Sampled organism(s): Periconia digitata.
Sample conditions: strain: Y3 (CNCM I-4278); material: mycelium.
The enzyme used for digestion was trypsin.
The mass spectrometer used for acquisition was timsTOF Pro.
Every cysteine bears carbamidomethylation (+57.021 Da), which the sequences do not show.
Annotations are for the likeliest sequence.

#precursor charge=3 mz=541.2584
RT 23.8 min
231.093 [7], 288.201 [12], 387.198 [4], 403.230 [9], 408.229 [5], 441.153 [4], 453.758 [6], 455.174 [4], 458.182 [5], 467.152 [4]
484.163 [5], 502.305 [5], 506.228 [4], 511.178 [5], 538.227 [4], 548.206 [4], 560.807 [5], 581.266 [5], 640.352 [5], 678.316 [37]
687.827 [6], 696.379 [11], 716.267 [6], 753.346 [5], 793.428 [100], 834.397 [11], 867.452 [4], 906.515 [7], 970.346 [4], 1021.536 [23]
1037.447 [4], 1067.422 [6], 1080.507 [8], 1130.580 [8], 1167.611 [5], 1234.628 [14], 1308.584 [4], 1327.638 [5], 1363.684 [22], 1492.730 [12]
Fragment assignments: y2 +IR (288.201) | y3 +D (403.230) | y4 +V (502.305) | y6 +GH (696.379) | y7 +P (793.428) | y8 +L (906.515) | y8++ (453.758) | y9 +D (1021.536) | y10++ +V (560.807) | y11 +N (1234.628) | y12 +E (1363.684) | y13 +E (1492.730) | b6 (716.267) | b4-H2O (484.163) | a2 (231.093) | internal-ENVD (458.182)
Best candidate: EEENVDLPGHVDIR, confident
Formula: C68H108N20O26 | Theoretical neutral mass: 1620.7744 Da | Error: -12.9 ppm | Share of listed intensity explained: 62% | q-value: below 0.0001 | Species: Periconia digitata | Residues whose order the peaks leave open: G9-H10, I13-R14